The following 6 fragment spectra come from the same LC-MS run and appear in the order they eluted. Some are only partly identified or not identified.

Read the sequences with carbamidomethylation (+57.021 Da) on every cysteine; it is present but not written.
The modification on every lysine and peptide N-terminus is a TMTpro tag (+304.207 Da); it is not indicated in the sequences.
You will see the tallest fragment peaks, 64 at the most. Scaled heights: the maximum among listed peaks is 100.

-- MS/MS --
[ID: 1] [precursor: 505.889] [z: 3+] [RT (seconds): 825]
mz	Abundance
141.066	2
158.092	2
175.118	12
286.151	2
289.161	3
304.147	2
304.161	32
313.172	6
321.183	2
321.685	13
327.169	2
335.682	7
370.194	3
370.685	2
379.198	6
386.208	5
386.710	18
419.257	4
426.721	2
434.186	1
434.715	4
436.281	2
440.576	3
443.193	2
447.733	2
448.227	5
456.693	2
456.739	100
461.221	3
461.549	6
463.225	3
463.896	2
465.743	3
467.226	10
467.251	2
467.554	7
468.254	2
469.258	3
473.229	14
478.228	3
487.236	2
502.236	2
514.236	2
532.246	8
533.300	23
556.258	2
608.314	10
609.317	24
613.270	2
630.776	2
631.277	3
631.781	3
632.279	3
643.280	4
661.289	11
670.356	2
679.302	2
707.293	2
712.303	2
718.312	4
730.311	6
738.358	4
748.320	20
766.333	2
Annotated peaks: 158.092 [y1-NH3]; 175.118 [y1]; 289.161 [y2]; 327.169 [b3-NH3^2]; 335.682 [b3^2]; 370.194 [b4-H3PO4^2]; 419.257 [b1]; 434.715 [b5-H3PO4^2]; 443.193 [y8-H3PO4^2]; 463.225 [y4]; 473.229 [prec-H3PO4^3]; 478.228 [b6-H3PO4^2]; 532.246 [y5-H2O]; 533.300 [b2]; 661.289 [y6-H2O]; 670.356 [b3]; 679.302 [y6]; 748.320 [y7-H3PO4]
Top candidate: NNHS[Phospho]ESSSNR
Confidence in the match: 0.55
Alternatives: NNHSES[Phospho]SSNR (0.40)
The site of the modification is ambiguous.
Source protein: Leucine-rich repeat transmembrane protein FLRT3 (FLRT3, Q9NZU0); Taxon: Homo sapiens

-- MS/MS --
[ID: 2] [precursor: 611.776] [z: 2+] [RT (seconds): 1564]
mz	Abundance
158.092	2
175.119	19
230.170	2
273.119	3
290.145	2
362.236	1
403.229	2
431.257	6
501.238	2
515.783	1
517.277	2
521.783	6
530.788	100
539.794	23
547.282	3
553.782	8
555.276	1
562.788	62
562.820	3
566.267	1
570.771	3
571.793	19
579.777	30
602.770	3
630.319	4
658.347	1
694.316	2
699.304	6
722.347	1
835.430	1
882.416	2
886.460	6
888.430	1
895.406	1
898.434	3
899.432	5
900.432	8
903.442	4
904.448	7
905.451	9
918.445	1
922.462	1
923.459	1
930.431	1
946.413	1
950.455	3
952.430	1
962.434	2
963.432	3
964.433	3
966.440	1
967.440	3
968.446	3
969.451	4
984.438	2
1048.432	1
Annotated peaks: 158.092 [y1-NH3]; 175.119 [y1]; 273.119 [y2-NH3]; 290.145 [y2]; 362.236 [b1]; 403.229 [y3]; 431.257 [b2-H3PO4]; 501.238 [a2]; 547.282 [y5]; 562.788 [prec-H3PO4^2]; 579.777 [prec-CH4SO^2]; 602.770 [prec-H2O^2]; 630.319 [y6-CH4SO]; 694.316 [y6]; 722.347 [b5-H3PO4]; 835.430 [b6-H3PO4]; 950.455 [b7-H3PO4]; 984.438 [b7-CH4SO]; 1048.432 [b7]
Top candidate: GS[Phospho]M[Oxidation]GSLDR
Confidence in the match: 0.99
Mods: phosphorylation on S2 and oxidation on M3; Formula: C39[13C]7H81N12[15N]2O20PS; Explained intensity: 37%; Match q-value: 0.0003; Source protein: Splicing regulator ARVCF (ARVCF, O00192); Taxon: Homo sapiens

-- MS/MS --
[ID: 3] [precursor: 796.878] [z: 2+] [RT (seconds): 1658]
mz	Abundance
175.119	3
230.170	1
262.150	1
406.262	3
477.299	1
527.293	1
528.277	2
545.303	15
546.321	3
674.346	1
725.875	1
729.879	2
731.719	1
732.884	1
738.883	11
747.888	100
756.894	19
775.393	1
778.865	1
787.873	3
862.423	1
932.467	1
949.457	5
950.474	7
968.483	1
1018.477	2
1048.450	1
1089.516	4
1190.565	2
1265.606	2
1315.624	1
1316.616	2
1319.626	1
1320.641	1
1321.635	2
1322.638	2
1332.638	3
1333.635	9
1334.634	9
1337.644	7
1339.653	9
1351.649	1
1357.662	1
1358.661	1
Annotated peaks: 175.119 [y1]; 262.150 [y2]; 406.262 [b1]; 477.299 [b2]; 527.293 [y5-H2O]; 528.277 [y5-NH3]; 545.303 [y5]; 546.321 [b3-H3PO4]; 674.346 [y6]; 747.888 [prec-H3PO4^2]; 775.393 [y7]; 787.873 [prec-H2O^2]; 862.423 [y8]; 949.457 [y9]; 950.474 [b7-H3PO4]; 1018.477 [y10-H3PO4]; 1048.450 [b7]; 1089.516 [y11-H3PO4]
Top candidate: TAS[Phospho]SSTEPSVSR
Confidence in the match: 0.98
Mods: phosphorylation on S3; Formula: C55[13C]7H107N16[15N]2O28P; Explained intensity: 62%; Source protein: Oxysterol-binding protein-related protein 6 (OSBPL6, Q9BZF3); Taxon: Homo sapiens

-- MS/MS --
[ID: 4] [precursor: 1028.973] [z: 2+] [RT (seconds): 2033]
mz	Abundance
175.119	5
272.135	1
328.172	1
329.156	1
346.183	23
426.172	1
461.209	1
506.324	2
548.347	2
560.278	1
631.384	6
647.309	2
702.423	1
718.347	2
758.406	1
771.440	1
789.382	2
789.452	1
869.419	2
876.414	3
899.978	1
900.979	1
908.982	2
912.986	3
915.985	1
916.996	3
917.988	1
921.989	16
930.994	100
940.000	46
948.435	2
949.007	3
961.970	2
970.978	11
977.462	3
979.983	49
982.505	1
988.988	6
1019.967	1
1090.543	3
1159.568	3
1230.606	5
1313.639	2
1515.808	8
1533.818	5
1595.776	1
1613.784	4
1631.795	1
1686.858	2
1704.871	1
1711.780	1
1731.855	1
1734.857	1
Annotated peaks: 175.119 [y1]; 272.135 [y2-NH3]; 328.172 [y3-H2O]; 329.156 [y3-NH3]; 346.183 [y3]; 461.209 [y4]; 548.347 [b2]; 560.278 [y5]; 631.384 [b3-H3PO4]; 647.309 [y6]; 702.423 [b4-H3PO4]; 718.347 [y7]; 789.382 [y8]; 869.419 [b5-H3PO4]; 876.414 [y9]; 977.462 [y10]; 979.983 [prec-H3PO4^2]; 982.505 [b6-H3PO4]; 1019.967 [prec-H2O^2]; 1090.543 [y11]; 1159.568 [y12-H3PO4]; 1230.606 [y13-H3PO4]; 1613.784 [b13-H3PO4]
Top candidate: SRT[Phospho]AS[Phospho]LTSAASVDGNR
Confidence in the match: 0.85
Alternatives: S[Phospho]RTAS[Phospho]LTSAASVDGNR (0.15)
The site of the modification is ambiguous.
Mods: phosphorylation on T3 and phosphorylation on S5; Formula: C70[13C]7H136N24[15N]2O35P2; Explained intensity: 35%; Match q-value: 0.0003; Source protein: Protein NDRG2 (NDRG2, Q9UN36); Taxon: Homo sapiens

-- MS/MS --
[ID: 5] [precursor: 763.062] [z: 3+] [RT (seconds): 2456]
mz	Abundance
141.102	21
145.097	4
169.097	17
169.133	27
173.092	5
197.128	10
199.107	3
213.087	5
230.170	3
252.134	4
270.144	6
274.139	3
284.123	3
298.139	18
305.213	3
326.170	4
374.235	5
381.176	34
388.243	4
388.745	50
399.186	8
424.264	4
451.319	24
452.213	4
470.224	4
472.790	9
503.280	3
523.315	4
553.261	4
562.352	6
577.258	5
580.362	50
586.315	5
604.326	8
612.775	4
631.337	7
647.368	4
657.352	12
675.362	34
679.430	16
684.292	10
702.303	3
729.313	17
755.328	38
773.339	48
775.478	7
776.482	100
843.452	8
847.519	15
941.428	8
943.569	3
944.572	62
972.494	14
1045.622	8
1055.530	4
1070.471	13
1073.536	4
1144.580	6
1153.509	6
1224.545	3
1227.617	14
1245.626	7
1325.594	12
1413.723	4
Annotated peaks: 141.102 [int. AP-CO]; 145.097 [int. TA-CO]; 169.097 [int. AP]; 169.133 [int. PV-CO]; 173.092 [int. TA]; 197.128 [int. PV]; 199.107 [int. TP]; 252.134 [int. TAP-H2O]; 270.144 [int. TAP]; 274.139 [int. TAT]; 298.139 [int. PAE]; 305.213 [tag ion]; 326.170 [int. PVE]; 388.745 [y4^2]; 399.186 [int. ETAP]; 424.264 [y5^2]; 451.319 [y1]; 470.224 [int. PAETA]; 472.790 [y6^2]; 503.280 [b2-H3PO4]; 523.315 [y7^2]; 562.352 [y2-H2O]; 580.362 [y2]; 604.326 [b3-H3PO4]; 675.362 [b4-H3PO4]; 679.430 [y3]; 684.292 [b3-H2O]; 702.303 [b3]; 755.328 [b4-H2O]; 773.339 [b4]; 776.482 [y4]; 843.452 [b6-H3PO4]; 847.519 [y5]; 941.428 [b6]; 944.572 [y6]; 972.494 [b7-H3PO4]; 1045.622 [y7]; 1070.471 [b7]; 1073.536 [b8-H3PO4]; 1144.580 [b9-H3PO4]; 1153.509 [b8-H2O]; 1224.545 [b9-H2O]; 1245.626 [b10-H3PO4]; 1325.594 [b10-H2O]; 1413.723 [b12-H3PO4]
Top candidate: S[Phospho]ETAPAETATPAPVEK
Confidence in the match: 0.99
Mods: phosphorylation on S1; Formula: C84[13C]14H162N19[15N]4O36P; Explained intensity: 83%; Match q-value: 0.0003; Source protein: Histone H1.5 (H1-5, P16401); Taxon: Homo sapiens

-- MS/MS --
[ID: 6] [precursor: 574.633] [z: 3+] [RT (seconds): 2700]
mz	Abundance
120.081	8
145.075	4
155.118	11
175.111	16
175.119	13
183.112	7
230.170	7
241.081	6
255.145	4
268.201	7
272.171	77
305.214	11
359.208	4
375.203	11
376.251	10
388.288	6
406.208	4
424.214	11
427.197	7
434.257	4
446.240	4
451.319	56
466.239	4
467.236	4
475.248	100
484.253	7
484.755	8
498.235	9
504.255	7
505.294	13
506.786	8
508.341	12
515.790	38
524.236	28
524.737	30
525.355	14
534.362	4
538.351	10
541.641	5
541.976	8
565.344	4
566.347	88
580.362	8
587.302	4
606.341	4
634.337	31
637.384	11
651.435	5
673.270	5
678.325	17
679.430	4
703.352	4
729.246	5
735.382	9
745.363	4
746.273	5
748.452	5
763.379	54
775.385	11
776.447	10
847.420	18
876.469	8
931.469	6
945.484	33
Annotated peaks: 305.214 [tag ion]; 376.251 [b1]; 451.319 [y1]; 505.294 [b2]; 541.976 [prec-H3PO4^3]; 566.347 [y2]; 606.341 [a3]; 634.337 [b3]; 679.430 [y3]; 735.382 [a4]; 745.363 [b4-H2O]; 748.452 [y4-H3PO4]; 763.379 [b4]; 876.469 [b5]; 945.484 [b6-H3PO4]
Top candidate: AEEELS[Phospho]IDK
Confidence in the match: 0.99
Mods: phosphorylation on S6; Formula: C59[13C]14H123N12[15N]4O28P; Explained intensity: 36%; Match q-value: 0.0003; Source protein: Eukaryotic translation initiation factor 4 gamma 3 (EIF4G3, O43432); Taxon: Homo sapiens

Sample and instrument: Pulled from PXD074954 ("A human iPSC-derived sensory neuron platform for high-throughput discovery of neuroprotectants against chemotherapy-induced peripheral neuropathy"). The sample under study is from Homo sapiens. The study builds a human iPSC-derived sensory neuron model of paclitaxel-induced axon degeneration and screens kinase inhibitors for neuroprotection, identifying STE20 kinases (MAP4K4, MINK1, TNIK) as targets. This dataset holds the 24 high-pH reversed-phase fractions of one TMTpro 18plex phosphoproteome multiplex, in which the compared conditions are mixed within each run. Sample details: run type: fraction series; extract: Fe-NTA phosphopeptide enrichment; fraction: 7. Protein digestion was performed with trypsin. Measured on Orbitrap Ascend (HCD).